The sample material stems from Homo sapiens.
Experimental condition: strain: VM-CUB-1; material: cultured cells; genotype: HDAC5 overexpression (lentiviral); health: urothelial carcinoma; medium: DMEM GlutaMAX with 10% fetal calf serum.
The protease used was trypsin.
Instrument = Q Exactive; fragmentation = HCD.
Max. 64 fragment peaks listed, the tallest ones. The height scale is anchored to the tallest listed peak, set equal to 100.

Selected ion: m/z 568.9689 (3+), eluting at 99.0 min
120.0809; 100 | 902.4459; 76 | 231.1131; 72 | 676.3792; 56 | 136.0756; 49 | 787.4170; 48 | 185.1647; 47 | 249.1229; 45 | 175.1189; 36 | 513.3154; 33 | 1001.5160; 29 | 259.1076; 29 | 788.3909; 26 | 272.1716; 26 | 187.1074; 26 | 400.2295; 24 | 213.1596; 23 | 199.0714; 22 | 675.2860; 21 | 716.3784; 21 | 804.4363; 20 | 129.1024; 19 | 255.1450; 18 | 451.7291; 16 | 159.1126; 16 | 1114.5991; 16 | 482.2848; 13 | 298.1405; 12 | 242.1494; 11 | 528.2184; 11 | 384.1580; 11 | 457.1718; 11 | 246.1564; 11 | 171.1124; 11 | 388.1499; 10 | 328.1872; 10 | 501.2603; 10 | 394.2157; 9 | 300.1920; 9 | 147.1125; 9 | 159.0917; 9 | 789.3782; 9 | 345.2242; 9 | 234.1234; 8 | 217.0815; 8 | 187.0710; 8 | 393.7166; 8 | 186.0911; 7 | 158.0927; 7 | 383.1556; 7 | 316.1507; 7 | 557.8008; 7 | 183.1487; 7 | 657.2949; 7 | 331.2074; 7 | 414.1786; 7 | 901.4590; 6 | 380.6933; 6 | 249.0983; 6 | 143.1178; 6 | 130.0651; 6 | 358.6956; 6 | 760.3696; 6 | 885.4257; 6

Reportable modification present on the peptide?
No, there is none to report.

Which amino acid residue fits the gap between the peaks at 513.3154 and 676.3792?
Difference 163.0638, in line with tyrosine (Y) (residue mass 163.0633).

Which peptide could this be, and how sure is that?
NFEHFLLQYLQPR
Probability: 99%

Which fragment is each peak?
120.0809  F immonium
136.0756  Y immonium
158.0927  y1-NH3
175.1189  y1
234.1234  a2
255.1450  y2-NH3
272.1716  y2
400.2295  y3
414.1786  FEH internal
513.3154  y4
528.2184  b4
675.2860  b5
676.3792  y5
787.4170  y6-NH3
804.4363  y6
901.4590  b7

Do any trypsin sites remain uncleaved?
Missed sites: 0.